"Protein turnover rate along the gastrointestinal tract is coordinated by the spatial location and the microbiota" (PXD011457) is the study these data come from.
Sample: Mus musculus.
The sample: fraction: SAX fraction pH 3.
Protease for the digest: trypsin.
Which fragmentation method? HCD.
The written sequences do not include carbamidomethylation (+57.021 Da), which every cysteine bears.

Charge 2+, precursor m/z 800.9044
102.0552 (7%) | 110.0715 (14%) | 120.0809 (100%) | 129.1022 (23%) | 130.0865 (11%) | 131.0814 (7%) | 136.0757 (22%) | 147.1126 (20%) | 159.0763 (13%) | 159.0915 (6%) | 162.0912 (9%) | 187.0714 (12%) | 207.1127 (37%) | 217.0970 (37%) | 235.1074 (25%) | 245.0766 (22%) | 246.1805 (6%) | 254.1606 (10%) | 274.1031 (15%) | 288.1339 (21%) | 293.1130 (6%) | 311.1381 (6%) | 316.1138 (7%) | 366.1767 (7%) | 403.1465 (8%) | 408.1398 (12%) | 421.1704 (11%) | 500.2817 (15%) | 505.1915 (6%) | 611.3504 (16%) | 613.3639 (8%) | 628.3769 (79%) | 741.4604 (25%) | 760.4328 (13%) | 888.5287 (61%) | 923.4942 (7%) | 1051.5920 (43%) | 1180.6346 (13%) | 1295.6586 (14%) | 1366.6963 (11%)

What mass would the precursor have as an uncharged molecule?
A neutral mass of 1599.794 Da follows from (m/z − 1.00728) × 2.

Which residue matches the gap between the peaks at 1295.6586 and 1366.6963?
Difference 71.0377, in line with alanine (A) (residue mass 71.0371).

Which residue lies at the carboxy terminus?
Lysine [K].

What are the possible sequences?
FSADEYFIPREVK [almost certain, 99%]

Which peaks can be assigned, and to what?
y1 (147.1126), y2 (246.1805), y5 (628.3769), y6 (741.4604), y7 (888.5287), y8 (1051.5920), y9 (1180.6346), y10 (1295.6586), y11 (1366.6963), b2 (235.1074), b4 (421.1704), y1-H2O (129.1022), y1-NH3 (130.0865), y5-NH3 (611.3504), b2-H2O (217.0970), b3-H2O (288.1339), a2 (207.1127), int(SA-CO) (131.0814), int(SA) (159.0763), int(AD) (187.0714), int(DE) (245.0766), int(PR) (254.1606), int(SAD) (274.1031), int(EY) (293.1130), int(YF) (311.1381), int(ADE) (316.1138), int(SADE) (403.1465), int(DEY) (408.1398), immonium E (102.0552), immonium F (120.0809), immonium Y (136.0757)

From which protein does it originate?
Protein archease (Zbtb8os, Q505B7), residues 100 to 112.

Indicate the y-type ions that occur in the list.
y1, y2, y5, y6, y7, y8, y9, y10 and y11.